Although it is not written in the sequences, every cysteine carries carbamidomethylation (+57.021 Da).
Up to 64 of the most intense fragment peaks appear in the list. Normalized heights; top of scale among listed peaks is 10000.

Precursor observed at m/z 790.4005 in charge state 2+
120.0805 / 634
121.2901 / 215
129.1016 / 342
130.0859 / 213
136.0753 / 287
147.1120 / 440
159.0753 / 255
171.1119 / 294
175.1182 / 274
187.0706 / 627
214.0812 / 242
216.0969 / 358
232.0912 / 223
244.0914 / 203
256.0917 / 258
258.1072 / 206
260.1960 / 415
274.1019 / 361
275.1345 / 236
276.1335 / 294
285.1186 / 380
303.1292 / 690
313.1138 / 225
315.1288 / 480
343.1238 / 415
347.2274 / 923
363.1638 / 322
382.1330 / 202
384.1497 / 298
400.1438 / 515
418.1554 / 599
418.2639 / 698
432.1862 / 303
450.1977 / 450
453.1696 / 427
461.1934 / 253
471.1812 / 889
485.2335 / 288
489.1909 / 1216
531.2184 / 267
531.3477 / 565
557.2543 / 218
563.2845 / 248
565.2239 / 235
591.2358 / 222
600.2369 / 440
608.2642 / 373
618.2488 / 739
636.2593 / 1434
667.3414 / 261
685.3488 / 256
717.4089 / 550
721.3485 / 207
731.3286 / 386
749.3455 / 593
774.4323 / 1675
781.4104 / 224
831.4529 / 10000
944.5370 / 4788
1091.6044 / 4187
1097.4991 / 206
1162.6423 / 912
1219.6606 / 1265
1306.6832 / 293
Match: ADSSGAFIGGGELASLK
Certainty: 99%
Modified residues: none; Chemical formula: C68H110N18O25; Theoretical neutral mass: 1578.7890 Da; Error: -1.6 ppm; Matched intensity: 85%; Backbone bonds with an ion: 14 of 16; Order not fixed by the main ion series: A1-D2, G11-E12
Labelled peaks: 120.0805 F immonium | 129.1016 y1-H2O | 130.0859 y1-NH3 | 147.1120 y1 | 159.0753 a2 | 171.1119 internal IG | 187.0706 b2 | 214.0812 internal SSG-H2O | 216.0969 internal SGA | 232.0912 internal SSG | 244.0914 internal GGE | 256.0917 b3-H2O | 260.1960 y2 | 274.1019 b3 | 276.1335 internal GAF | 303.1292 internal SSGA | 343.1238 b4-H2O | 347.2274 y3 | 363.1638 internal SGAF | 400.1438 b5-H2O | 418.1554 b5 | 418.2639 y4 | 461.1934 a6 | 471.1812 b6-H2O | 489.1909 b6 | 531.3477 y5 | 608.2642 a7 | 618.2488 b7-H2O | 636.2593 b7 | 717.4089 y7 | 721.3485 a8 | 731.3286 b8-H2O | 749.3455 b8 | 774.4323 y8 | 831.4529 y9 | 944.5370 y10 | 1091.6044 y11 | 1162.6423 y12 | 1219.6606 y13 | 1306.6832 y14

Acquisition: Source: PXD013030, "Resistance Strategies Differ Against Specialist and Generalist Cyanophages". Recorded for this sample: organism: Synechococcus; treatment: cyanophage infection. Enzyme: trypsin. Tandem mass spectra were obtained on Q Exactive by means of HCD fragmentation.